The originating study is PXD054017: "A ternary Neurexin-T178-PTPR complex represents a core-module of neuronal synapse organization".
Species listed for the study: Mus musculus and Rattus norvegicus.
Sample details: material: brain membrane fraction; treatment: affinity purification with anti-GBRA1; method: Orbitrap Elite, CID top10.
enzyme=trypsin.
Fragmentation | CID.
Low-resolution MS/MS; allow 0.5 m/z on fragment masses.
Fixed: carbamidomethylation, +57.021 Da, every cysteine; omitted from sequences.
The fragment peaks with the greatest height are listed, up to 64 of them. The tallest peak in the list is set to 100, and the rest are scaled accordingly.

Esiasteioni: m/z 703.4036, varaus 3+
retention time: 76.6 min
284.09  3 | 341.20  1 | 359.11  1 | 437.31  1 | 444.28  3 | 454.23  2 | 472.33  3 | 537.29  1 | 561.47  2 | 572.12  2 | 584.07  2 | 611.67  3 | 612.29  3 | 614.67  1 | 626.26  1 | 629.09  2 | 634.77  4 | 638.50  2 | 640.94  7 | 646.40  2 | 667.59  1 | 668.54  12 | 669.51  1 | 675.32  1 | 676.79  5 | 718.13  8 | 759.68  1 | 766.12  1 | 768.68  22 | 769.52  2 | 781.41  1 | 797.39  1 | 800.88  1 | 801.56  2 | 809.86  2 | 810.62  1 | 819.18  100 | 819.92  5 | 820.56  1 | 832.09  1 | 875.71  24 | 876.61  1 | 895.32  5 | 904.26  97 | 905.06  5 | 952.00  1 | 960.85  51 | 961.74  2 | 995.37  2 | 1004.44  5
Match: TSLGITTVLTMTTLSTIARK (confidence 99%)
Modified residues: none
Chemical formula: C91H166N24O30S
Monoisotopic mass: 2107.1922 Da
Intensity explained: 80%
Cleavages seen: 7 of 19
Observed mass: 2107.189 Da
Marked peaks:
  819.18 y15++
  904.26 y17++
  960.85 y18++
  875.71 y16++
  768.68 y14++
  668.54 y12++
  718.13 y13++
  640.94 y18+++
  284.09 b3-H2O+
  472.33 b5+
  454.23 b5-H2O+